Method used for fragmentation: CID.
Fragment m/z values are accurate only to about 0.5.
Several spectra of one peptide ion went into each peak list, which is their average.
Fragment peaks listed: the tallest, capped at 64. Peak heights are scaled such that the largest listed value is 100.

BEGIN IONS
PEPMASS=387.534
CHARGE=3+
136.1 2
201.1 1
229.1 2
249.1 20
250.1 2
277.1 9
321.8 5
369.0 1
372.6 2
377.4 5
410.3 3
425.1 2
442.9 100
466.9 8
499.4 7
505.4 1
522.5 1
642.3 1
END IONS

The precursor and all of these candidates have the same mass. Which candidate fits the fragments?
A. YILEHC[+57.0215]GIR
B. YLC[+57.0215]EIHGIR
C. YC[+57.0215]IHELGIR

A: YILEHC[+57.0215]GIR. Matched b and y fragment ions: 6 for A, 3 for B and 1 for C.

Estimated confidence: very strong, 99%
Assignments: 249.1 (a2), 277.1 (b2), 321.8 (y5++), 377.4 (y6-H2O++), 442.9 (y7++), 499.4 (y8++), 642.3 (y5)